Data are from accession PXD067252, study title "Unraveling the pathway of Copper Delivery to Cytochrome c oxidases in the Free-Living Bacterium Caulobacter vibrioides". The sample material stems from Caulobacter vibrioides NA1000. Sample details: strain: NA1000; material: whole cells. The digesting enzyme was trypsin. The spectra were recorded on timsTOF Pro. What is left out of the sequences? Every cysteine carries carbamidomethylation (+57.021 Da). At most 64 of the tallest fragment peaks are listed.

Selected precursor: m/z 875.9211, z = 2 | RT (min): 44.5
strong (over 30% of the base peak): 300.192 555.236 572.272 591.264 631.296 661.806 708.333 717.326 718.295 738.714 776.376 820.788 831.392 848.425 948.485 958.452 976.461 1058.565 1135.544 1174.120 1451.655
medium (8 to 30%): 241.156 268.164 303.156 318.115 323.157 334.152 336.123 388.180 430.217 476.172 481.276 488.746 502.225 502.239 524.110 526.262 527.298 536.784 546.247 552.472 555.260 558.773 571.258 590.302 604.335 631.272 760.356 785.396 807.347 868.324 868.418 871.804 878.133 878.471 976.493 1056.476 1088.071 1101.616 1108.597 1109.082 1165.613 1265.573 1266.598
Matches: {"SLGEANYLQSAMGELPA": "probable, 90%"}
Modified residues: none
Monoisotopic mass: 1749.8244 Da
Error: +1.9 ppm
Share of listed intensity explained: 32%
Bonds covered: 5 of 16
From protein: Bacterioferritin (CCNA_03371, A0A0H3CC54)
Residues: 143-159
Organism: Caulobacter vibrioides
Order taken from the database: S1-N6, Y7-L8, S10-M12, G13-E14, L15-A17
Peak annotations:
mz,ion
300.192,y3
318.115,MGE internal
555.236,b6-NH3
572.272,b6
717.326,b7-H2O
718.295,b7-NH3
831.392,b8-NH3
848.425,b8
948.485,a9
958.452,b9-H2O
976.461,b9
1265.573,b12
1451.655,b14